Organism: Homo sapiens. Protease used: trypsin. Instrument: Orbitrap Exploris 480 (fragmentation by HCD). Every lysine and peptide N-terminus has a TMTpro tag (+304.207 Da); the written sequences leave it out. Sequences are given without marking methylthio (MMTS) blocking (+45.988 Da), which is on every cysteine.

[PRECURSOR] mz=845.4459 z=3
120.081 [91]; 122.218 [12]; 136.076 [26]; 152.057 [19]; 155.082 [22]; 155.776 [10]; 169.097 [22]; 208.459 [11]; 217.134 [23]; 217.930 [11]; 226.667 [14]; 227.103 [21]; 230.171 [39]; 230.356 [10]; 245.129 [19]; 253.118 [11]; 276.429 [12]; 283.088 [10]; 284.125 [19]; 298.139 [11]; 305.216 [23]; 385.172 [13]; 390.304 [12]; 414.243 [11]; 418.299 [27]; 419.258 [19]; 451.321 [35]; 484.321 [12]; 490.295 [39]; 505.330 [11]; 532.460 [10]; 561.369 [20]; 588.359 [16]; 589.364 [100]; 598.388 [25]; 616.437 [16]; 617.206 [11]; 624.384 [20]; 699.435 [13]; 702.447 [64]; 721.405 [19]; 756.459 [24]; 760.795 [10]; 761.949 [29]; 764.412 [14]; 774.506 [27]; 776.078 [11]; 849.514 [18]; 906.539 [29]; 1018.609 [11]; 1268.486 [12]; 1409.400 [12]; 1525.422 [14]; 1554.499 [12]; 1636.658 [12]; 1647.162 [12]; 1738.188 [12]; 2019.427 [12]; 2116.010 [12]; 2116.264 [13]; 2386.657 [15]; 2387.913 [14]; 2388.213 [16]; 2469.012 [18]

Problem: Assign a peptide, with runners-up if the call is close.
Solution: NAVIFGPEGTPFEDGTFK, probability 99%

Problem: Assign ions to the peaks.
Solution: 120.081 is imm F, 284.125 is int. GPE, 305.216 is whole tag, 385.172 is int. PEGT, 419.258 is b1, 451.321 is y1, 490.295 is b2, 561.369 is a3, 589.364 is b3, 598.388 is y2, 699.435 is y3, 702.447 is b4, 756.459 is y4, 849.514 is b5, 906.539 is b6

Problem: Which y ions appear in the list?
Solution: y1, y2, y3 and y4.